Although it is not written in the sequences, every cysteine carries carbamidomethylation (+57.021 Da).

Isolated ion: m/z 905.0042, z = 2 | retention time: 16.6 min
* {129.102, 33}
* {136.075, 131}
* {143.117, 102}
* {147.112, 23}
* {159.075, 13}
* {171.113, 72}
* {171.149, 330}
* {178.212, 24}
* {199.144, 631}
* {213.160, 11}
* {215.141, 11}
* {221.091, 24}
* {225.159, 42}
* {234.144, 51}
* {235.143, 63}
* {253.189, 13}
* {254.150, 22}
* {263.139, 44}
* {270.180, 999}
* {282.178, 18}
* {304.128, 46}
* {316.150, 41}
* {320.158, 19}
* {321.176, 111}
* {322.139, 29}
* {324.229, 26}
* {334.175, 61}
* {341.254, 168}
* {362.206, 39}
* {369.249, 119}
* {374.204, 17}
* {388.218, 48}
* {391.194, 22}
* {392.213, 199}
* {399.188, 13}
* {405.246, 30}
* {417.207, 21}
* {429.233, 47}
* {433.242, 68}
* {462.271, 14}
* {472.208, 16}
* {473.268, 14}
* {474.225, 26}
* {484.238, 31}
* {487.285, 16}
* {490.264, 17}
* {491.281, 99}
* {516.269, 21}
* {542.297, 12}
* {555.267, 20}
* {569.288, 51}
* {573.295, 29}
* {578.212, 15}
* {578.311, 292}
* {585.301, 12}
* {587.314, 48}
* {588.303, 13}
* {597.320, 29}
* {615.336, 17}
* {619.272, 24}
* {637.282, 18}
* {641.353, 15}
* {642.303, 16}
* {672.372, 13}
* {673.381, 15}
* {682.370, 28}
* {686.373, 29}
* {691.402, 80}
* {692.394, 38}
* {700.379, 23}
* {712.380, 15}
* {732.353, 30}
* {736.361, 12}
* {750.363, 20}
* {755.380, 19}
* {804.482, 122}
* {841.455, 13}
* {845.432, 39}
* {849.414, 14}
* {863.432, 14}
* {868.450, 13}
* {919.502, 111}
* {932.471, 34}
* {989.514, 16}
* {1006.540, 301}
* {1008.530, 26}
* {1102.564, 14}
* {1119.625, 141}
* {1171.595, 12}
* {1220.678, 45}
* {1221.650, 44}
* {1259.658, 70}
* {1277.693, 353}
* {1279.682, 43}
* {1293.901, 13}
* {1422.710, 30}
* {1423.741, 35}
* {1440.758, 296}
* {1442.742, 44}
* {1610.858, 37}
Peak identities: y1 (147.112), y2 (234.144), y3 (321.176), y4 (392.213), y5 (491.281), y6 (578.311), y7 (691.402), y8 (804.482), y9 (919.502), y10 (1006.540), y11 (1119.625), y12 (1220.678), y13 (1277.693), y14 (1440.758), y16 (1610.858), b2 (199.144), b3 (270.180), b4 (369.249), y1-H2O (129.102), y4-H2O (374.204), y5-H2O (473.268), y7-H2O (673.381), y10-NH3 (989.514), y14-NH3 (1423.741), b7-H2O (672.372), a2 (171.149), a4 (341.254), internal VA-CO (143.117), internal GT (159.075), internal VA (171.113), internal TL (215.141), internal YG (221.091), internal VY-CO (235.143), internal VY (263.139), internal YGT-H2O (304.128), internal LSD (316.150), internal VYG (320.158), internal YGT (322.139), internal AVY (334.175), internal AVYG (391.194), internal LSDL (429.233), internal VAVY (433.242), imm. Y (136.075)
Ranked matches:
#1 VVAVYGTLSDLLSVASSK 0.99
Formula: C81H137N19O27
Theoretical neutral mass: 1807.9931 Da
Precursor mass error: +0.4 ppm
Backbone bonds with an ion: 16 of 17
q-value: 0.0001
Precursor neutral mass: 1807.994 Da

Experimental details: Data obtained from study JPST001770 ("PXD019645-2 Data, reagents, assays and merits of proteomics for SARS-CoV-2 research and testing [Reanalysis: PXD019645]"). For digestion, trypsin was used. MS instrument: Orbitrap Fusion Lumos.